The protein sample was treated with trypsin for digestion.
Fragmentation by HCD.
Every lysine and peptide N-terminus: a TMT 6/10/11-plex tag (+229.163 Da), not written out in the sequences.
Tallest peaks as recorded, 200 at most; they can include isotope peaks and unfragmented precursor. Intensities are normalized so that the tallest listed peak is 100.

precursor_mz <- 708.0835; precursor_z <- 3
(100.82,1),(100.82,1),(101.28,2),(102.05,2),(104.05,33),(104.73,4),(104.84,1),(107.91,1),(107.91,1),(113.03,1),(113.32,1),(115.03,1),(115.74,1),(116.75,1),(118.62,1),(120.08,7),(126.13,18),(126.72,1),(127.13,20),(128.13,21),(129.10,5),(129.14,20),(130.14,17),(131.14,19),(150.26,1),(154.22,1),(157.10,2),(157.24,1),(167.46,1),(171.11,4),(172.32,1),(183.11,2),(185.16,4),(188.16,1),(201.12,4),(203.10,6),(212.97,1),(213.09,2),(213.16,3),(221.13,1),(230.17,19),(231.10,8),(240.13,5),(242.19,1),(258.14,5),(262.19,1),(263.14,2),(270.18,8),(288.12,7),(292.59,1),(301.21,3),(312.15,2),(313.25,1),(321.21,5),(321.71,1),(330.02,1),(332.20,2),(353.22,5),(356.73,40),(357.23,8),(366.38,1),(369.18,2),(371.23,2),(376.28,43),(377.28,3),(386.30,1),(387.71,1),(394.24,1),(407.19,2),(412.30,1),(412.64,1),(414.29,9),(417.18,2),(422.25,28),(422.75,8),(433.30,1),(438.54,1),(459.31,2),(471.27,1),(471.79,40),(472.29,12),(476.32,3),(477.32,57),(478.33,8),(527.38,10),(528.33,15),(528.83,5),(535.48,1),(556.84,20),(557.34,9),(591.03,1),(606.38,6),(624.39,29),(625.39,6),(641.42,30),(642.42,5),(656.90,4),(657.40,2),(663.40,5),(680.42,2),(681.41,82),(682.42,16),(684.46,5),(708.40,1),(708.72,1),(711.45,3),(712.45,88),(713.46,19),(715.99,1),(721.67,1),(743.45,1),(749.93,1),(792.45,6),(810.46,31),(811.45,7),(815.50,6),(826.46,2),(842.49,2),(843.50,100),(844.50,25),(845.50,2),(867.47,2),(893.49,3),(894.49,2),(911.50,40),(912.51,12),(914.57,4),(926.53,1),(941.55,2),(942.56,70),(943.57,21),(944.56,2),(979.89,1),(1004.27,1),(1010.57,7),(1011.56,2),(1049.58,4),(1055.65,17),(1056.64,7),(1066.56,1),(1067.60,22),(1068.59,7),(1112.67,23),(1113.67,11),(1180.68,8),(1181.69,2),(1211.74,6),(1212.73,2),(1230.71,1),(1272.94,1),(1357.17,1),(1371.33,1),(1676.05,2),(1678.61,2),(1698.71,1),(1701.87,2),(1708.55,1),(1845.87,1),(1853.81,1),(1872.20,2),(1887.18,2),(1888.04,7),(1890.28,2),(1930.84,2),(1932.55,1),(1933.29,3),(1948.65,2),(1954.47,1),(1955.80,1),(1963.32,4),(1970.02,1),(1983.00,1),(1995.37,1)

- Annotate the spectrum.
  376.28	y1
477.32	y2
624.39	y3
681.41	y4
810.46	y5
911.50	y6
1010.57	y7
1067.60	y8
1180.68	y9
301.21	b1
414.29	b2
527.38	b3
641.42	b4
712.45	b5
843.50	b6
942.56	b7
1055.65	b8
1112.67	b9
1211.74	b10
459.31	y2-H2O
606.38	y3-H2O
663.40	y4-H2O
332.20	y4-H2O++
792.45	y5-H2O
893.49	y6-H2O
1049.58	y8-H2O
826.46	b6-NH3
386.30	a2
684.46	a5
815.50	a6
914.57	a7
129.10	internal GV-CO
157.10	internal GV
171.11	internal IG
183.11	internal VT-H2O
185.16	internal VI-CO
201.12	internal VT
203.10	internal TE-CO
213.09	internal TE-H2O
213.16	internal VI
231.10	internal TE
240.13	internal GVT-H2O
258.14	internal GVT
270.18	internal VIG
288.12	internal TEG
371.23	internal IGVT
102.05	immonium E
104.05	immonium M
120.08	immonium F
230.17	cleaved tag
126.13	reporter
127.13	reporter
128.13	reporter
129.14	reporter
130.14	reporter
131.14	reporter
377.28	y1 isotope
478.33	y2 isotope
625.39	y3 isotope
642.42	b4 isotope
682.42	y4 isotope
713.46	b5 isotope
844.50	b6 isotope
845.50	b6 2nd isotope
894.49	y6-H2O isotope
912.51	y6 isotope
943.57	b7 isotope
944.56	b7 2nd isotope
1068.59	y8 isotope
1113.67	b9 isotope
1181.69	y9 isotope

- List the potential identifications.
  1. ALLNAMVIGVTEGFTK (90%)

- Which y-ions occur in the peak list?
  y1, y2, y3, y4, y5, y6, y7, y8 and y9.